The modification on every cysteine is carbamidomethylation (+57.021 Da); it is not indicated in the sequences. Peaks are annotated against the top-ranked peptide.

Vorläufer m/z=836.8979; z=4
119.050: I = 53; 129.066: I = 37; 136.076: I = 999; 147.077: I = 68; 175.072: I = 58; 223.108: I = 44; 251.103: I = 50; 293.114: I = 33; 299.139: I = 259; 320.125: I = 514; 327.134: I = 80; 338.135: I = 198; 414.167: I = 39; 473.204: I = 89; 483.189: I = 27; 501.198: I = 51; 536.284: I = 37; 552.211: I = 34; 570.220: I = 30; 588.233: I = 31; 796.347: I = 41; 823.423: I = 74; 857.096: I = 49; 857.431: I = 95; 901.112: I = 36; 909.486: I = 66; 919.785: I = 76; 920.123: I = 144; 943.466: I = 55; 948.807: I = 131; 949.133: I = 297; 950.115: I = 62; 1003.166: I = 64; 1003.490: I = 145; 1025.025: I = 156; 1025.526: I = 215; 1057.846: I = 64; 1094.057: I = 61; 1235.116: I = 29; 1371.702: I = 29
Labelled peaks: 136.076 Y immonium, 147.077 a2, 175.072 b2, 223.108 SY-CO internal, 251.103 SY internal, 299.139 YY-CO internal, 320.125 b3-H2O, 327.134 YY internal, 338.135 b3, 414.167 SYY internal, 473.204 a4, 483.189 b4-H2O, 501.198 b4, 536.284 y4, 570.220 b5-H2O, 588.233 b5, 823.423 y20+++, 857.096 y21+++, 857.431 y21+++ isotope, 909.486 y7, 919.785 y23+++, 920.123 y23+++ isotope, 948.807 y24+++, 949.133 y24+++ isotope, 1003.166 y25+++, 1025.025 y16++, 1025.526 y16++ isotope, 1371.702 y11
Leading candidate: SSYYSGMTGPQHPFYNRPFFAPYLYTPR
Chance of being right: 90%
Molecular formula: C159H214N38O41S
Error: +2.3 ppm
Precursor neutral mass: 3343.562 Da
Residues whose order the peaks leave open: G6-M7, G9-H12, P13-R17, P18-A21, P22-L24, Y25-R28

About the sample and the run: The sample originates from Homo sapiens. MS2 fragmentation method: HCD.